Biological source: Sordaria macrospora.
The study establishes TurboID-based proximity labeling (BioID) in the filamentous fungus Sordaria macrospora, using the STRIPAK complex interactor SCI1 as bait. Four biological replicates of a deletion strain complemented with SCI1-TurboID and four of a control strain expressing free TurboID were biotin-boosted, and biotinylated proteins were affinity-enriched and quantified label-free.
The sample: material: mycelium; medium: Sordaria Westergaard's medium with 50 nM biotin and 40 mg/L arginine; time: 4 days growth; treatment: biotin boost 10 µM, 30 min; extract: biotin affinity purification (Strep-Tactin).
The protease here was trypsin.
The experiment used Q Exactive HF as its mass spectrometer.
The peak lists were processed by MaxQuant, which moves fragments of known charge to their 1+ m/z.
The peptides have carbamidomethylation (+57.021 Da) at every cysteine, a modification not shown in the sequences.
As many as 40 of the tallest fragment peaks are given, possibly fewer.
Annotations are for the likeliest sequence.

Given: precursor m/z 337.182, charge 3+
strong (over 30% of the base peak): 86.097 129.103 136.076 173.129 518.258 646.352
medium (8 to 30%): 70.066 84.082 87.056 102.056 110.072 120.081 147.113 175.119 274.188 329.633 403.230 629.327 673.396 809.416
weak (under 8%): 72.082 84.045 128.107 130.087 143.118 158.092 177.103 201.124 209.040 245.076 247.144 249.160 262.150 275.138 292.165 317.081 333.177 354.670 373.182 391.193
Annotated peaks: imm. V (72.082), imm. E-H2O (84.045), imm. K-NH3 (84.082), imm. L/I (86.097), imm. E (102.056), imm. Y (136.076), y1-NH3 (158.092), a2 (173.129), y1 (175.119), b2 (201.124), int DE (245.076), y2 (274.188), int YK (292.165), y3 (403.230), y4 (518.258), y5-NH3 (629.327), y5 (646.352), y6 (809.416)
What it could be:
#1 SLYKDEVR, 99%
Modified residues: none | Elemental formula: C44H72N12O15 | Matched intensity: 68% | Cleavages seen: 6 of 7 | Source protein: GMP synthase [glutamine-hydrolyzing] (SMACR_09163, A0A8S8ZY63)